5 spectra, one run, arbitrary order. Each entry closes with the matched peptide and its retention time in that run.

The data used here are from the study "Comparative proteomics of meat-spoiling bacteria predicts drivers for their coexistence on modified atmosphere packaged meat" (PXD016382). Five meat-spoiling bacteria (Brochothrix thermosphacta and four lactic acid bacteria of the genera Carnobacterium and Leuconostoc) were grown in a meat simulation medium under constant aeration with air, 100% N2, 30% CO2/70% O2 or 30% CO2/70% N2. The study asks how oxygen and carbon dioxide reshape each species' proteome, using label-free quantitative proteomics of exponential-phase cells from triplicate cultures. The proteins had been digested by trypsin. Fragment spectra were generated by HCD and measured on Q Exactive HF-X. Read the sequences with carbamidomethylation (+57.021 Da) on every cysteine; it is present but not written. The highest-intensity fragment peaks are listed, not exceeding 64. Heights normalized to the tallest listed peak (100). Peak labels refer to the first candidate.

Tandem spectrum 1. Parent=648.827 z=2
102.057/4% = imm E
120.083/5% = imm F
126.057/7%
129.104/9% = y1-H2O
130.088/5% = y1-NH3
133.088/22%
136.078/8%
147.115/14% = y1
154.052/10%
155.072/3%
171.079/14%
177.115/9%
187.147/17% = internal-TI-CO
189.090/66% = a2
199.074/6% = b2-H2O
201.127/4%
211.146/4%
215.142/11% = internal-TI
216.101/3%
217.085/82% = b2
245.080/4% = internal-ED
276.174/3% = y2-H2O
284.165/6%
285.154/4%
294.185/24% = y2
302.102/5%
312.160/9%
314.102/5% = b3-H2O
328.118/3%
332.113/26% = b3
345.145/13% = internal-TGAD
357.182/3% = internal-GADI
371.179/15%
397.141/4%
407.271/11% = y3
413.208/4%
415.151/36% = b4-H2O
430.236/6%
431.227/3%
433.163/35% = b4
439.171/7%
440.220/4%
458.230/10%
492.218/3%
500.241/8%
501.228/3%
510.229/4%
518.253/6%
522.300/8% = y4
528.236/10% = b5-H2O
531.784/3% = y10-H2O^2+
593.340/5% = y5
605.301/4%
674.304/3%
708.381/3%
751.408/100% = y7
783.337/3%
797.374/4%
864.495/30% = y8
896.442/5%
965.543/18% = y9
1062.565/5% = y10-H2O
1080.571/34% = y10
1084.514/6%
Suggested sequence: SEDTITGADIFK - 99%
Eluted at 48.9 min

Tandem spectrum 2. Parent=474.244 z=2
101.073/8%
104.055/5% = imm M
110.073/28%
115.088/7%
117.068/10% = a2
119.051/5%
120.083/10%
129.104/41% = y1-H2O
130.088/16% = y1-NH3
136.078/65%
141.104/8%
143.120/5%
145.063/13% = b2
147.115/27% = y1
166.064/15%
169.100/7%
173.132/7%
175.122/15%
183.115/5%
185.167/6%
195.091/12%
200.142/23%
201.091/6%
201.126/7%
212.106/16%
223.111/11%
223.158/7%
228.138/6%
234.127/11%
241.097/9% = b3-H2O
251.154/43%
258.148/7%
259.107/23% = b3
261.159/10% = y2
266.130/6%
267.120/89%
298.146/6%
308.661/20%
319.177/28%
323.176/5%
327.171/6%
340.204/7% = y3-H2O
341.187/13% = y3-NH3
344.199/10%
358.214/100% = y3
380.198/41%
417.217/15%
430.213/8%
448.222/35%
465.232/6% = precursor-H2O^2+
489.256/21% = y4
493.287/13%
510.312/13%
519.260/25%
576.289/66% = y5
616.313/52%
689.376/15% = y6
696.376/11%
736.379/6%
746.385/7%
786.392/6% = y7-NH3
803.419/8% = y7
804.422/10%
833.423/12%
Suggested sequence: GSNISMPNK - 99%
Eluted at 29.4 min

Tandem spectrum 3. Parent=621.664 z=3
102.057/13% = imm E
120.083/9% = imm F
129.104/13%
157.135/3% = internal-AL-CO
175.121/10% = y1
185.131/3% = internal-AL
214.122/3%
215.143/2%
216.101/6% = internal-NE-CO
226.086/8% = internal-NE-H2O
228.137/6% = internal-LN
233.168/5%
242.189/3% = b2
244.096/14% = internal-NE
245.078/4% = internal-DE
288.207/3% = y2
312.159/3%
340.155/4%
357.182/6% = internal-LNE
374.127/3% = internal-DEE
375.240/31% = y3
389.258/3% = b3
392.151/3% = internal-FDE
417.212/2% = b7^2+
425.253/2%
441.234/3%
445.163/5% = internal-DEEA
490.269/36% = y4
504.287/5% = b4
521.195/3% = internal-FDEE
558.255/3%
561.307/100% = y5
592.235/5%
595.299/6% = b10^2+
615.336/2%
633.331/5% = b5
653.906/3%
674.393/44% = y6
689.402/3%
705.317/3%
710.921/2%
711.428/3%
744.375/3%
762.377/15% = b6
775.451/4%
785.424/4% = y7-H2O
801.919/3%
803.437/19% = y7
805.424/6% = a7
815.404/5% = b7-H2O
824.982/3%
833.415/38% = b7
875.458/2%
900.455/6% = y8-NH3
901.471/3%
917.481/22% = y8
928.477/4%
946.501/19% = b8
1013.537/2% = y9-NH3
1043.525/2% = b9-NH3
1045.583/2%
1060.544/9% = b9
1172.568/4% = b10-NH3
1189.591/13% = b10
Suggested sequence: KIFDEEALNELADSIR - 99%
Eluted at 57.7 min

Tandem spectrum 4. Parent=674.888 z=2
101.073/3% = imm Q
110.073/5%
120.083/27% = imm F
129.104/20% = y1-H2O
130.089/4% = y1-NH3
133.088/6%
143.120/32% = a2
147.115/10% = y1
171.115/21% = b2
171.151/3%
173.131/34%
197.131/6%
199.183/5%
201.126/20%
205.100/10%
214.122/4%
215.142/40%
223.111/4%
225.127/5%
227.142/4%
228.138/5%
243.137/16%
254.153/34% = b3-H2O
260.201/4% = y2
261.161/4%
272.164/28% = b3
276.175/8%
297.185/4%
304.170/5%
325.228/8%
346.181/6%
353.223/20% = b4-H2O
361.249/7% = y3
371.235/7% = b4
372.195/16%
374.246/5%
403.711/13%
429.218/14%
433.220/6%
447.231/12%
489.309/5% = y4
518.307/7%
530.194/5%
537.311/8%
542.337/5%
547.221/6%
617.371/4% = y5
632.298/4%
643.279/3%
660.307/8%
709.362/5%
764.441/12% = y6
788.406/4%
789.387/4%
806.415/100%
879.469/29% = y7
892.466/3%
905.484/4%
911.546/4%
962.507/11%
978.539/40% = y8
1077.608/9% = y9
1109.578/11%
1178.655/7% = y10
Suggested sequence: GITVVDFQQTLK - 99%
Eluted at 51.9 min

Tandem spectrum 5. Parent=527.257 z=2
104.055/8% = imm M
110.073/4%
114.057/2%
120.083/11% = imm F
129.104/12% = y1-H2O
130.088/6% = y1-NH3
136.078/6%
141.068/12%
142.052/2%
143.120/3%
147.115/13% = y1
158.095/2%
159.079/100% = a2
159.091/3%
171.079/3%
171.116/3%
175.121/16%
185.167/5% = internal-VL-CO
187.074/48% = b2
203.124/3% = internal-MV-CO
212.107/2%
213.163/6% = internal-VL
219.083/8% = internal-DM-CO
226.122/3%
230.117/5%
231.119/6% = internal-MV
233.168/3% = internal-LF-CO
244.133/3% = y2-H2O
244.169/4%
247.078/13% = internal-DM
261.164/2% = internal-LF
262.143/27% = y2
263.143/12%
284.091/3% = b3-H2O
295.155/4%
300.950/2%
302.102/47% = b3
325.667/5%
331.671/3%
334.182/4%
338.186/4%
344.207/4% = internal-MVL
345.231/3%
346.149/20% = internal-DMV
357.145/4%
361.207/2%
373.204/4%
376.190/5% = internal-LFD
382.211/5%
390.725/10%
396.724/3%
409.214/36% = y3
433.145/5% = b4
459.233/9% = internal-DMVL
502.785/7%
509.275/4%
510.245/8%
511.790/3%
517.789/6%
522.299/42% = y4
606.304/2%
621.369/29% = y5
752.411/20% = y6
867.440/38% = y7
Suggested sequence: DADMVLFDK - 99%
Eluted at 49.9 min